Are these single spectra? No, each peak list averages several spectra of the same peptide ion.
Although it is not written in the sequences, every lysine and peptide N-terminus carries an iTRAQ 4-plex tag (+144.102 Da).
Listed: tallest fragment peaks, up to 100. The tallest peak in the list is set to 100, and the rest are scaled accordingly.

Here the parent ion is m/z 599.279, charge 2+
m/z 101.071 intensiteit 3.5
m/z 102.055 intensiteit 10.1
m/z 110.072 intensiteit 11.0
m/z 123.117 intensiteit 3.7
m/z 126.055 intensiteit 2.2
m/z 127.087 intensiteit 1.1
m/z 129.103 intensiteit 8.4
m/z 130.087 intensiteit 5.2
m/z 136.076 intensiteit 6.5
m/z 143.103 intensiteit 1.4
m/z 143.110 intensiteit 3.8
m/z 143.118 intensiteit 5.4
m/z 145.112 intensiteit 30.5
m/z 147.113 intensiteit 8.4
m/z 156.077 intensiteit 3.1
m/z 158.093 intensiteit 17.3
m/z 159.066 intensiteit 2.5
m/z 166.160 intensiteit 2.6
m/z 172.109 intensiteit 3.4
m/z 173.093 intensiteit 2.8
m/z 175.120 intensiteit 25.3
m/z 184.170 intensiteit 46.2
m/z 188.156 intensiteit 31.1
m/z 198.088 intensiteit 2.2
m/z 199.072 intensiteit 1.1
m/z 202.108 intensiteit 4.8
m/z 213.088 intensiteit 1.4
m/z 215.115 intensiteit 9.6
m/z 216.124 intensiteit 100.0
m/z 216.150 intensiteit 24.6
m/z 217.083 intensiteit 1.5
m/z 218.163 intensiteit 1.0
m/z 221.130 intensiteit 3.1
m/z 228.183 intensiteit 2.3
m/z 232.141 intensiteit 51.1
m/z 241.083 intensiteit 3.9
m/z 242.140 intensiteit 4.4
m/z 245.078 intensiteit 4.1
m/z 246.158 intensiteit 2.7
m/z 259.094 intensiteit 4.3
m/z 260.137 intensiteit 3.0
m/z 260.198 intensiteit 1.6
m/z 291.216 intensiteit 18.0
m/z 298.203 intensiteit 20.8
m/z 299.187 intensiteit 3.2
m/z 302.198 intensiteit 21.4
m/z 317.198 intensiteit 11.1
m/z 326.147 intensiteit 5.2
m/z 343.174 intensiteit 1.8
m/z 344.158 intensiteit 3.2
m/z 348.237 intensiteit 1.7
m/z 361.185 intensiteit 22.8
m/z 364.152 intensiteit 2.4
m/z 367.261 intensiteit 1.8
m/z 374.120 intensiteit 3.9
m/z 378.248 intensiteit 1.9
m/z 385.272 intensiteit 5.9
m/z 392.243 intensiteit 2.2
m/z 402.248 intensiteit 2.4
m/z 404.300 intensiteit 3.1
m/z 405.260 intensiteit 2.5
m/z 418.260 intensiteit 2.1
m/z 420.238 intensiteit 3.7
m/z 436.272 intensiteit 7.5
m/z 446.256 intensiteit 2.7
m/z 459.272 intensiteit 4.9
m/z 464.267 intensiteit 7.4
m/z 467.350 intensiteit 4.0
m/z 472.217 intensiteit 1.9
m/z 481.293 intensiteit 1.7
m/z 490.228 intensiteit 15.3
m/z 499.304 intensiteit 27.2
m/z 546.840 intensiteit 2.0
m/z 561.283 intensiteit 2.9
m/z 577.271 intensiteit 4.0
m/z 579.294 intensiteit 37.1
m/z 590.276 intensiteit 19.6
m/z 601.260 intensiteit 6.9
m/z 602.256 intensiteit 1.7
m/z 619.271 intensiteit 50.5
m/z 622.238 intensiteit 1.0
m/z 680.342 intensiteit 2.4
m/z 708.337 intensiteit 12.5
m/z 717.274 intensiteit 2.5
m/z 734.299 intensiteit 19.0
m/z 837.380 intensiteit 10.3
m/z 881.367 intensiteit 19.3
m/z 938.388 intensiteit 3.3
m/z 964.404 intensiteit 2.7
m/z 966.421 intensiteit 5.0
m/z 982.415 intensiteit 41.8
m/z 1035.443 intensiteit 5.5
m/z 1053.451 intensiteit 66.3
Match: ATFDEEEGR [99%]
Calculated monoisotopic mass: 1196.5431 Da | Matched intensity: 50% | Cleavages seen: 8 of 8 | Order not shown by the fragments: none
Assignments:
  102.055 imm. E
  145.112 whole tag
  158.093 y1-NH3+
  175.120 y1+
  215.115 y2-NH3+
  216.150 b1+
  217.083 DE-CO internal
  232.141 y2+
  241.083 EE-H2O internal
  245.078 DE internal
  259.094 EE internal
  299.187 b2-H2O+
  317.198 b2+
  343.174 y3-H2O+
  344.158 y3-NH3+
  361.185 y3+
  364.152 TFD internal
  374.120 DEE internal
  436.272 a3+
  446.256 b3-H2O+
  464.267 b3+
  472.217 y4-H2O+
  490.228 y4+
  561.283 b4-H2O+
  579.294 b4+
  590.276 p-H2O++
  601.260 y5-H2O+
  602.256 y5-H2O+ 13C
  619.271 y5+
  680.342 a5+
  708.337 b5+
  717.274 y6-NH3+
  734.299 y6+
  837.380 b6+
  881.367 y7+
  964.404 y8-H2O+
  966.421 b7+
  982.415 y8+

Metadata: Species: Plasmodium falciparum. The fragments were produced by HCD.